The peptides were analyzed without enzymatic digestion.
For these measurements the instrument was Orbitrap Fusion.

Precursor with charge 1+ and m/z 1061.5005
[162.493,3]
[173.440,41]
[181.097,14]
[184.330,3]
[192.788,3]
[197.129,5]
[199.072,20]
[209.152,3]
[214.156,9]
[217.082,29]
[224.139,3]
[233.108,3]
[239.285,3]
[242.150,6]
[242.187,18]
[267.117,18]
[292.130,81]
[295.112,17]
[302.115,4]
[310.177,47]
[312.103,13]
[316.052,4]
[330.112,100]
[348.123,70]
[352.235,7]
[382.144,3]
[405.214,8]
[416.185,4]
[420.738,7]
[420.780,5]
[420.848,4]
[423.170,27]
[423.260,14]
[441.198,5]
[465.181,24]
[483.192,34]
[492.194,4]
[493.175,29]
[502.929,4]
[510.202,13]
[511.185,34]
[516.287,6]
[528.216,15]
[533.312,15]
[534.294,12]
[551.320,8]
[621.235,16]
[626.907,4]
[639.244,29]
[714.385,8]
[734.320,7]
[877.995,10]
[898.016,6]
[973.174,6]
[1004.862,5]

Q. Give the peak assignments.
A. 310.177 = y2 +KY, 423.260 = y3 +I, 551.320 = y4 +Q, 714.385 = y5 +Y, 217.082 = b2 +ES, 348.123 = b3 +M, 511.185 = b4 +Y, 639.244 = b5 +Q, 533.312 = y4-H2O, 534.294 = y4-NH3, 493.175 = b4-H2O, 621.235 = b5-H2O, 734.320 = b6-H2O, 483.192 = a4, 382.144 = internal-SMY, 405.214 = internal-YQI, 423.170 = internal-MYQ, 510.202 = internal-SMYQ

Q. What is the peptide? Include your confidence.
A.
  ESMYQIKY (0.99)

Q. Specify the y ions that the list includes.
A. y2, y3, y4 and y5.

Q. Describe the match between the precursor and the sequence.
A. From the calculated m/z, 1061.4972, an error of +3.1 ppm follows.

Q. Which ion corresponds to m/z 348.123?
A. The identity of the m/z 348.123 peak is b3: the first 3 residues (ESM), charge 1+.

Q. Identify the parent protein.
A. Keratin, type II cytoskeletal 8 (KRT8, P05787), residues 279 to 286.